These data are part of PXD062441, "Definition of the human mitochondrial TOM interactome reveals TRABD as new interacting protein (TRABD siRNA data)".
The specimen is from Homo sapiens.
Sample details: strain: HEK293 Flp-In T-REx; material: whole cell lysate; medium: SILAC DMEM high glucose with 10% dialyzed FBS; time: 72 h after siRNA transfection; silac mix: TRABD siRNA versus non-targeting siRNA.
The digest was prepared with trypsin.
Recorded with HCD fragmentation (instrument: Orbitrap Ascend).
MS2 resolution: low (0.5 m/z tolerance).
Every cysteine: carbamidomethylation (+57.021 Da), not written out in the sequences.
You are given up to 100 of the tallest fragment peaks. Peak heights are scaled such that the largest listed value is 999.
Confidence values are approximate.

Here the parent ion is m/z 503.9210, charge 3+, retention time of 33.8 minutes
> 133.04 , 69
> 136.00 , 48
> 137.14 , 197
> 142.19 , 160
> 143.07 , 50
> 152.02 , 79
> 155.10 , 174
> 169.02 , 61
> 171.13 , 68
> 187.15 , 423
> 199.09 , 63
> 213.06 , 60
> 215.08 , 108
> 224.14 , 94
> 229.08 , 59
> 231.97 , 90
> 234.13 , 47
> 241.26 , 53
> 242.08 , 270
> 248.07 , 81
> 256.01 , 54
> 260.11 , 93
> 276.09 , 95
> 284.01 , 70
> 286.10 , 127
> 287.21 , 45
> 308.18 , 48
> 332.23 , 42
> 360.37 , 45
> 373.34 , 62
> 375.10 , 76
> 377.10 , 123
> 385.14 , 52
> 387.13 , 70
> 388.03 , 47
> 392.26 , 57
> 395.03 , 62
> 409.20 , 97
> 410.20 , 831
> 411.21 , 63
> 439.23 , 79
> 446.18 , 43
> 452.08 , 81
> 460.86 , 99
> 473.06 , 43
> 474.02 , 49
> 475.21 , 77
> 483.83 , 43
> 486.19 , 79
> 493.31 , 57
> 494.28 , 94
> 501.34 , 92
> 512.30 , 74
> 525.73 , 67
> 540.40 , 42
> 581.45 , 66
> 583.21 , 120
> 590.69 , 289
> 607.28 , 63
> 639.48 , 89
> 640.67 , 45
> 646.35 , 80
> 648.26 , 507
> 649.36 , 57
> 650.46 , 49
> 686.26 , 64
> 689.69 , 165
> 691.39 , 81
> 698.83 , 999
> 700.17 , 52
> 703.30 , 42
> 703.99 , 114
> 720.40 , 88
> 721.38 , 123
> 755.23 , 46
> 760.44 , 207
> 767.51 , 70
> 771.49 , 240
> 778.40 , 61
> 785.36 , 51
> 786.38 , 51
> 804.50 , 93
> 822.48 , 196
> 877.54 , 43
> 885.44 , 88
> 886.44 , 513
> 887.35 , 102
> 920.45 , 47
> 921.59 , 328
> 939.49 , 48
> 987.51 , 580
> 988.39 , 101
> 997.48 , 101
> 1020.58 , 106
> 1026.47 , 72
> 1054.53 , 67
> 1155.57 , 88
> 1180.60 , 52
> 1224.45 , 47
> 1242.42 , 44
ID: LTDCVVMR[Label:13C(6)15N(4)]DPASK[Label:13C(6)15N(2)]
Posterior probability: 0.99
Modifications: a heavy SILAC label on R8 and a heavy SILAC label on K13 | Monoisotopic mass: 1508.7446 Da | Mass error: -2.3 ppm | Bond coverage: 11 of 12 | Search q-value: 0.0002 | Species: Homo sapiens
Peak assignments:
* 137.14 = y1-H2O
* 155.10 = y1
* 187.15 = a2
* 215.08 = b2
* 224.14 = y2-H2O
* 242.08 = y2
* 392.26 = y4-H2O
* 410.20 = y4
* 411.21 = y4 isotope
* 493.31 = b8(2+)
* 639.48 = y11-H2O(2+)
* 648.26 = y11(2+)
* 691.39 = y6
* 698.83 = y12(2+)
* 822.48 = y7
* 921.59 = y8
* 1020.58 = y9
* 1180.60 = y10